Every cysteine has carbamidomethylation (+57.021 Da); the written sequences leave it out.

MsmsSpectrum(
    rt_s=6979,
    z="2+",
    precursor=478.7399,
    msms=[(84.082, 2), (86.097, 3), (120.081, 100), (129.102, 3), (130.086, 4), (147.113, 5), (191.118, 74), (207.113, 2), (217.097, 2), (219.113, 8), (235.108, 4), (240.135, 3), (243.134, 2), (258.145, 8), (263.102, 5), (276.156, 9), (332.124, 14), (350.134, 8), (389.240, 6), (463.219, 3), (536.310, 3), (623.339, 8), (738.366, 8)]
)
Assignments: 147.11: y(1) +K; 276.16: y(2) +E; 389.24: y(3) +I; 536.31: y(4) +F; 623.34: y(5) +S; 738.37: y(6) +D; 219.11: b(2) +AF; 129.10: y(1)-H2O; 130.09: y(1)-NH3; 258.15: y(2)-H2O; 191.12: a(2); 207.11: internal SF-CO; 217.10: internal SF-H2O; 235.11: internal SF; 243.13: internal IE; 263.10: internal FD; 332.12: internal FDS-H2O; 350.13: internal FDS; 463.22: internal DSFI; 84.08: Imm-K-NH3; 86.10: Imm-L/I; 120.08: Imm-F
Proposed sequence: AFDSFIEK
Estimated confidence: 99%
Modifications: none | Molecular formula: C45H65N9O14 | Monoisotopic mass: 955.4651 Da | Precursor error: +0.2 ppm | Bonds covered: 6 of 7 | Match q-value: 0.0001 | From protein: Heme oxygenase HugZ (hugZ, O25087) | Residues: 185-192 | Observed mass: 955.465 Da | Order not fixed by the main ion series: A1-F2

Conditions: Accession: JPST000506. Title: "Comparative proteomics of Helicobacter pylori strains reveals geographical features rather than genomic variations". Sample conditions: organism: Helicobacter pylori. Protease used: trypsin.